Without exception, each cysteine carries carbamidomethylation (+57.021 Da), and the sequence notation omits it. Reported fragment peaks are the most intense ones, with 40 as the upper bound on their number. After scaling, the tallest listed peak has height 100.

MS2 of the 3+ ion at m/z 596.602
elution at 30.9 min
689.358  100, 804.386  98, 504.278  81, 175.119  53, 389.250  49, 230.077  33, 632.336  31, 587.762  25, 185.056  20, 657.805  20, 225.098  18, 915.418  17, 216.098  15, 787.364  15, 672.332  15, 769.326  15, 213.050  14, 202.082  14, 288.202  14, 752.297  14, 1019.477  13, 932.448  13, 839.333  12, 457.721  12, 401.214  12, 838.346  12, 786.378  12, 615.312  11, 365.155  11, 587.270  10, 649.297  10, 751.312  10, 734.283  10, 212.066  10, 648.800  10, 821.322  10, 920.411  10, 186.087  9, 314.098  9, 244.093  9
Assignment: DNSR(cit)HSASQDGQDTIR
Confidence: 90%
Formula: C68H110N26O31
Calculated monoisotopic mass: 1786.7830 Da
Backbone bonds with an ion: 11 of 15
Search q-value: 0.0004
Protein's organism: Homo sapiens
Order taken from the database: D1-N2, S3-R4, H5-A7
Peak annotations: {"175.119": "y_1", "186.087": "internal GQ", "202.082": "a_2", "212.066": "b_2-H2O", "213.050": "b_2-NH3", "216.098": "internal SQ", "225.098": "internal HS", "230.077": "b_2", "244.093": "internal QD", "288.202": "y_2", "389.250": "y_3", "457.721": "y_8-H2O²⁺", "504.278": "y_4", "615.312": "y_5-NH3", "632.336": "y_5", "648.800": "y_12-H2O²⁺", "649.297": "y_12-NH3²⁺", "657.805": "y_12²⁺", "672.332": "y_6-NH3", "689.358": "y_6", "751.312": "b_7-H2O", "752.297": "b_7-NH3", "769.326": "b_7", "786.378": "y_7-H2O", "787.364": "y_7-NH3", "804.386": "y_7", "838.346": "b_8-H2O", "839.333": "b_8-NH3", "915.418": "y_8-NH3", "932.448": "y_8", "1019.477": "y_9"}

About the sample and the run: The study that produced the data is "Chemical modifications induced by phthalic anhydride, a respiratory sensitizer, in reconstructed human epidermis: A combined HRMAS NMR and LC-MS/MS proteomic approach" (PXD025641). Biological source: Homo sapiens. Proteins precipitated with ammonium acetate in methanol, reduced with DTT, alkylated with iodoacetamide, trypsin digested; C18 nanoLC (160 min gradient), Orbitrap with HCD fragmentation, data-dependent MS/MS. Conditions of this sample: material: reconstructed human epidermis. The protease here was trypsin. Recorded on Q Exactive HF.